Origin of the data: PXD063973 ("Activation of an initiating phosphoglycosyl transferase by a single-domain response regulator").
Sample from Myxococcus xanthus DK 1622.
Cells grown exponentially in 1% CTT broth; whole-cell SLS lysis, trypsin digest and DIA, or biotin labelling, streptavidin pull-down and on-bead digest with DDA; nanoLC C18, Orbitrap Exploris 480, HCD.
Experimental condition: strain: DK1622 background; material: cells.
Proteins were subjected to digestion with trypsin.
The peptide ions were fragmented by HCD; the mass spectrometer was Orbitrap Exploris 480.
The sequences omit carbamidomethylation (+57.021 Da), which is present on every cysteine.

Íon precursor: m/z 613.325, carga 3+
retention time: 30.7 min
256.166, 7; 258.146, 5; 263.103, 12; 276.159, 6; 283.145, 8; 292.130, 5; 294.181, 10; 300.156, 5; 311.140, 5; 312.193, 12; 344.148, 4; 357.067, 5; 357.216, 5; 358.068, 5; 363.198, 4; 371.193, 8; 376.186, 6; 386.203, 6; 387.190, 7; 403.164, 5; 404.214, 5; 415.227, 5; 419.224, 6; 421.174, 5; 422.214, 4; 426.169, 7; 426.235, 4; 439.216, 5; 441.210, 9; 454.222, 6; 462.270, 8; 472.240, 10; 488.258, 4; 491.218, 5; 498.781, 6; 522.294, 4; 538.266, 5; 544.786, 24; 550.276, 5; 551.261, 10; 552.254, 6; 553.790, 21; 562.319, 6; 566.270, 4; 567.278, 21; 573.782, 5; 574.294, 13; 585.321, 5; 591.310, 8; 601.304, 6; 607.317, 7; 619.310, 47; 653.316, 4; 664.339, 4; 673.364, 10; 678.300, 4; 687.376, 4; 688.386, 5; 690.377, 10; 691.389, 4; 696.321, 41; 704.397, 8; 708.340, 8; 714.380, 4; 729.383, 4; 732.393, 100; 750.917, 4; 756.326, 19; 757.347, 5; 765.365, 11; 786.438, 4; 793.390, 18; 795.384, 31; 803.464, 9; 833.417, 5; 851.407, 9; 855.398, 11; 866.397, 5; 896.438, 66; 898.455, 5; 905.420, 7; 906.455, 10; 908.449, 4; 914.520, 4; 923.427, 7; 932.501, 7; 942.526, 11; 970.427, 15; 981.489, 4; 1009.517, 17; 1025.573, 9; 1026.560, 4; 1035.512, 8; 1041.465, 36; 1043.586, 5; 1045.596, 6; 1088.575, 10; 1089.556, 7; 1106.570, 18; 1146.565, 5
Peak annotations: y2+ at 276.159, y3+ at 404.214, y4+ at 567.278, y5+ at 696.321, y6+ at 795.384, y7+ at 896.438, y8+ at 1009.517, y9+ at 1106.570, y9++ at 553.790, b3+ at 357.216, b4+ at 472.240, b5+ at 619.310, b6+ at 732.393, b7++ at 415.227, b8+ at 942.526, b9+ at 1043.586, b9++ at 522.294, y2-H2O+ at 258.146, y3-H2O+ at 386.203, y3-NH3+ at 387.190, y9-NH3+ at 1089.556, y9-H2O++ at 544.786, b5-H2O+ at 601.304, b6-H2O+ at 714.380, b9-H2O+ at 1025.573, b9-NH3+ at 1026.560, a5+ at 591.310, a6+ at 704.397, precursor-H2O+++ at 607.317, internal-DF at 263.103, internal-YQ at 292.130, internal-PLT-H2O at 294.181, internal-PLT at 312.193, internal-DID at 344.148, internal-IDF at 376.186, internal-EYQ-H2O at 403.164, internal-EYQ at 421.174, internal-DIDF at 491.218
Putative peptide: KDIDFLPLTVEYQEK, 0.99
PTMs: none | Molecular formula: C85H132N18O27 | Monoisotopic mass: 1836.9509 Da | Species: Myxococcus xanthus | Measured neutral mass: 1836.953 Da